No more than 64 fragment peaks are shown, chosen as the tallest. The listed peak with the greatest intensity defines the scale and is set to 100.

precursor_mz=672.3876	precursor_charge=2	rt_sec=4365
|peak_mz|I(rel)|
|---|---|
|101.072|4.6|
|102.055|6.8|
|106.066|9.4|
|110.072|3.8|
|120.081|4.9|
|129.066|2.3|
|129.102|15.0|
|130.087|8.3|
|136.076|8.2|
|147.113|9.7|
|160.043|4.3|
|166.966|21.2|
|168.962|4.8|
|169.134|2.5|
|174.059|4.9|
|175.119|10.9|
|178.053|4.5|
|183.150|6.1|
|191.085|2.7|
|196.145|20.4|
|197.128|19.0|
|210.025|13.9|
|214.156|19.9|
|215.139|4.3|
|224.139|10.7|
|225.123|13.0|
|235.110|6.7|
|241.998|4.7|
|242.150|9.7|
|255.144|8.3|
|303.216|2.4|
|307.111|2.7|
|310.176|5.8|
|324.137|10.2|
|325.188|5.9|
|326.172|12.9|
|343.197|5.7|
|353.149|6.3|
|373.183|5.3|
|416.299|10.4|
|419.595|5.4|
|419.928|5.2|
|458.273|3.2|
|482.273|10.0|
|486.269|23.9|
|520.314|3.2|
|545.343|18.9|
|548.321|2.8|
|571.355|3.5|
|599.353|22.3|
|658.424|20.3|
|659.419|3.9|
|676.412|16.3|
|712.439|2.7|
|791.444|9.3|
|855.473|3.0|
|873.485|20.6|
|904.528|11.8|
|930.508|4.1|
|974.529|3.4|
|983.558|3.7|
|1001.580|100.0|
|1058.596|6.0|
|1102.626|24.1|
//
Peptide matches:
- QLTPLDRPLYK (near certain, 99%)
Calculated mass: 1342.7609 Da
Precursor mass error: -0.2 ppm
Explained intensity: 53%
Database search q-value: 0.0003
Measured neutral mass: 1342.761 Da
Residues the ladder does not order: Q1-L2, P8-L9
Fragment matches: a1+ (101.072), y1-H2O+ (129.102), y1-NH3+ (130.087), imm. Y (136.076), y1+ (147.113), int LT-H2O (197.128), a2+ (214.156), int LT (215.139), b2-H2O+ (224.139), b2-NH3+ (225.123), b2+ (242.150), y2+ (310.176), b3-H2O+ (325.188), b3-NH3+ (326.172), b3+ (343.197), int PLDR (482.273), y4+ (520.314), y10-H2O++ (599.353), y5+ (676.412), y6+ (791.444), y7+ (904.528), y8-H2O+ (983.558), y8+ (1001.580), y9+ (1102.626)

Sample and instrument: Species sampled: Ixodes scapularis. Sample details: material: salivary gland extracellular vesicles; time: partially fed adult female, 24 hours ex vivo culture; medium: L15C300 vesicle-free medium; extract: sucrose gradient vesicle fraction. For digestion, trypsin was used. The experiment used Q Exactive HF as its mass spectrometer.